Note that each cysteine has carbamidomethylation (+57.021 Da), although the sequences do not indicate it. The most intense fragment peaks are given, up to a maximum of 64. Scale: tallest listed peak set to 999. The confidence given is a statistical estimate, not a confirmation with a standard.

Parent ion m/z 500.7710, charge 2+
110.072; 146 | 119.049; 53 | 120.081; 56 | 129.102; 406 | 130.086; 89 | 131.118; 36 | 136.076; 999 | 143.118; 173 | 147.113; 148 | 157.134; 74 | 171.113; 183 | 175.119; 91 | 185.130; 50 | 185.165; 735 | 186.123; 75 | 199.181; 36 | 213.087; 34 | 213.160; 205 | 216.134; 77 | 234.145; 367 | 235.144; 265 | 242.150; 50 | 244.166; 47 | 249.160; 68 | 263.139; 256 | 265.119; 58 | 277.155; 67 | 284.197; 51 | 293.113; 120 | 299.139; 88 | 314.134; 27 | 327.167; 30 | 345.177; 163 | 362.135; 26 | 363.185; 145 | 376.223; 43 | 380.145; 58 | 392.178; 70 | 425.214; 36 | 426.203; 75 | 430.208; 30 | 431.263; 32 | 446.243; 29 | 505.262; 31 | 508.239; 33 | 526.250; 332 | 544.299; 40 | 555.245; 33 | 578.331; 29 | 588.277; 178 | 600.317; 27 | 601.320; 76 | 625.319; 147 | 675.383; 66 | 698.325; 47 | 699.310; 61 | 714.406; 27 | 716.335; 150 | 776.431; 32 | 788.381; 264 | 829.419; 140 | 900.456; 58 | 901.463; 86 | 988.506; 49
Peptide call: VLYVYESK
ID confidence: 99%
PTMs: none | Elemental formula: C48H73N9O14 | Monoisotopic mass: 999.5277 Da | Error: -0.3 ppm | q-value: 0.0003 | Observed mass: 999.527 Da
Peak assignments: y1-18 at 129.102, y1-17 at 130.086, Imm-Y at 136.076, y1 at 147.113, a2 at 185.165, b2 at 213.160, y2-18 at 216.134, y2 at 234.145, internal YV-28 at 235.144, internal LY-28 at 249.160, internal YV at 263.139, internal YE-28 at 265.119, internal LY at 277.155, internal YE at 293.113, y3-18 at 345.177, internal YES-18 at 362.135, y3 at 363.185, b3 at 376.223, internal YES at 380.145, internal VYE at 392.178, internal YVY at 426.203, y4-18 at 508.239, y4 at 526.250, internal YVYE at 555.245, y5 at 625.319, y6 at 788.381, y7 at 901.463

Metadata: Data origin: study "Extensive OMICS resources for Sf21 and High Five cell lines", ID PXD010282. Organisms in this study: Spodoptera frugiperda and Trichoplusia ni. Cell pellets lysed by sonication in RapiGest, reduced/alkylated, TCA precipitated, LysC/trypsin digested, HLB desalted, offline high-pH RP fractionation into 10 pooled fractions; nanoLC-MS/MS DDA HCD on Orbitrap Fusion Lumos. Sample details: strain: Sf21; material: cells; extract: tryptic peptides, high pH reversed-phase prefractionated; method: MaxQuant Andromeda peak list, HCD FTMS. The peptides come from proteins digested with trypsin. The software merged each recognised isotope cluster into one peak at charge 1.